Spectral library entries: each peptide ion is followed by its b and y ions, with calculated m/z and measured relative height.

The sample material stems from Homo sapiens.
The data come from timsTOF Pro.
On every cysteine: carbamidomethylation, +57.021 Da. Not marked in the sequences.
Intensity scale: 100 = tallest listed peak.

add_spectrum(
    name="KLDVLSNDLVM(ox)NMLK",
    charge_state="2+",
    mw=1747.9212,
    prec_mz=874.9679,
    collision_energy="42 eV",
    mz_values=[456.282, 505.280, 569.366, 652.316, 751.384, 864.468, 885.468, 979.495, 998.552, 1093.538, 1097.620, 1180.570, 1293.654],
    intensity_values=[32, 57, 75, 44, 57, 25, 100, 68, 56, 36, 37, 43, 37],
    annotation=["b_4", "y_4", "b_5", "y_5", "y_6", "y_7", "b_8", "y_8", "b_9", "y_9", "b_10", "y_10", "y_11"]
)

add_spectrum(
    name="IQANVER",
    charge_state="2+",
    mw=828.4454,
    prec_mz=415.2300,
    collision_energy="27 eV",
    mz_values=[313.187, 403.230, 517.273, 588.310, 655.341, 716.369],
    intensity_values=[26, 33, 31, 100, 26, 91],
    annotation=["b_3", "y_3", "y_4", "y_5", "b_6", "y_6"]
)

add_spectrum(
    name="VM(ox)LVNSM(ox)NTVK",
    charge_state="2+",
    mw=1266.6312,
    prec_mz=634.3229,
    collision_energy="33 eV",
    mz_values=[360.195, 459.264, 461.272, 573.307, 660.339, 809.382, 908.451, 1021.535],
    intensity_values=[76, 50, 42, 100, 37, 41, 56, 48],
    annotation=["b_3", "b_4", "y_4", "b_5", "b_6", "y_7", "y_8", "y_9"]
)

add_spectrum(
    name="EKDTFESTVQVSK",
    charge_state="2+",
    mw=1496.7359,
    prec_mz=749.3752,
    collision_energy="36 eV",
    mz_values=[258.145, 333.213, 373.172, 461.272, 474.219, 621.288, 661.388, 748.420, 750.330, 837.362, 877.463, 1024.531, 1037.479, 1125.579, 1240.606],
    intensity_values=[88, 88, 53, 48, 65, 58, 100, 88, 79, 74, 26, 88, 53, 70, 74],
    annotation=["b_2", "y_3", "b_3", "y_4", "b_4", "b_5", "y_6", "y_7", "b_6", "b_7", "y_8", "y_9", "b_9", "y_10", "y_11"]
)

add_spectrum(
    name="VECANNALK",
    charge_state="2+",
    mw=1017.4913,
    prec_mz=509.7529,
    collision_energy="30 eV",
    mz_values=[331.234, 559.320, 630.357, 790.388, 872.393, 919.430],
    intensity_values=[100, 53, 59, 47, 47, 68],
    annotation=["y_3", "y_5", "y_6", "y_7", "b_8", "y_8"]
)

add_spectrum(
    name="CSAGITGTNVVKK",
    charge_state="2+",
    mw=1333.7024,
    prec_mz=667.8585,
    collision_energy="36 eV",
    mz_values=[248.070, 319.107, 374.276, 376.129, 489.213, 587.388, 590.260, 745.457, 846.504, 959.588, 961.441, 1016.610, 1087.647],
    intensity_values=[91, 63, 48, 100, 83, 54, 25, 61, 94, 67, 24, 6, 58],
    annotation=["b_2", "b_3", "y_3", "b_4", "b_5", "y_5", "b_6", "y_7", "y_8", "y_9", "b_10", "y_10", "y_11"]
)

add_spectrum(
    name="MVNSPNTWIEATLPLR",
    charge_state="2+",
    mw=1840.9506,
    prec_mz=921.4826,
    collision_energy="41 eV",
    mz_values=[345.159, 385.256, 432.191, 599.388, 643.287, 670.425, 744.334, 912.551, 1098.631, 1172.541, 1199.678, 1410.774, 1497.806],
    intensity_values=[100, 75, 52, 60, 80, 74, 43, 45, 57, 46, 41, 67, 20],
    annotation=["b_3", "y_3", "b_4", "y_5", "b_6", "y_6", "b_7", "y_8", "y_9", "b_10", "y_10", "y_12", "y_13"]
)

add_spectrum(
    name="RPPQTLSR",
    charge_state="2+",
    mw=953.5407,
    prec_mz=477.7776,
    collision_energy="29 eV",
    mz_values=[476.283, 580.320, 604.341, 693.404, 701.394, 780.436, 798.447],
    intensity_values=[51, 80, 71, 67, 59, 41, 100],
    annotation=["y_4", "b_5", "y_5", "b_6", "y_6", "b_7", "y_7"]
)

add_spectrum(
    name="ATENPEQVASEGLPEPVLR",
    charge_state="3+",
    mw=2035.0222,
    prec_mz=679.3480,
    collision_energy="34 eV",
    mz_values=[416.178, 484.324, 513.230, 613.367, 642.273, 710.420, 762.407, 770.332, 823.504, 869.400, 880.525, 940.437, 1027.469, 1096.600, 1213.533],
    intensity_values=[25, 40, 32, 26, 27, 100, 17, 28, 23, 31, 23, 23, 19, 28, 32],
    annotation=["b_4", "y_4", "b_5", "y_5", "b_6", "y_6", "y_14++", "b_7", "y_7", "b_8", "y_8", "b_9", "b_10", "y_10", "b_12"]
)